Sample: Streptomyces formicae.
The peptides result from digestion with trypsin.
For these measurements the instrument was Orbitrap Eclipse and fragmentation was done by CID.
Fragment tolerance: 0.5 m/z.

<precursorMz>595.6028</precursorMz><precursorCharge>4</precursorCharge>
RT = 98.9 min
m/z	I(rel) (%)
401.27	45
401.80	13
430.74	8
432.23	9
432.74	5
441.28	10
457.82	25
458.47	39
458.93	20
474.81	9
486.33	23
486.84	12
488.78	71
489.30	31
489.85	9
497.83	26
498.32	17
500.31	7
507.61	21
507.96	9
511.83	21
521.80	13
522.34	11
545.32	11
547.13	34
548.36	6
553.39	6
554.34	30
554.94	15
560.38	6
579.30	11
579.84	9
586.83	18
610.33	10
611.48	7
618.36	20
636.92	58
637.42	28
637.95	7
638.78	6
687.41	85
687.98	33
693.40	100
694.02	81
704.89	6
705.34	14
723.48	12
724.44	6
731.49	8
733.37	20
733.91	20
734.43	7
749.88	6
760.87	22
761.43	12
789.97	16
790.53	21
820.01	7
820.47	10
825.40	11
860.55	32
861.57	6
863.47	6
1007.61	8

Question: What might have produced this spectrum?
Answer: [TMTpro]-ASFIGTILDDAGLPRPK[TMTpro] (99%)

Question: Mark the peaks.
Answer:
- y4++, 401.27
- y5++, 457.82
- y6++, 486.33
- b8++, 554.34
- y8++, 579.30
- b3, 610.33
- y9++, 636.92
- y10++, 693.40
- b11++, 704.89
- b4, 723.48
- b12++, 733.37
- y11++, 749.88
- b13++, 789.97
- y13-H2O++, 820.01
- b6-H2O, 863.47

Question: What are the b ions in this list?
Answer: b3, b4, b8, b11, b12 and b13.

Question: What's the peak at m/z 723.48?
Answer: The ion b4 gives the peak at m/z 723.48; it corresponds to the first 4 residues (ASFI), charge 1+.

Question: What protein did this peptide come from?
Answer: Iron(III) dicitrate transport system, periplasmic iron-binding protein FecB (KY5_2361c, A0A291Q6N9), residues 251 to 267.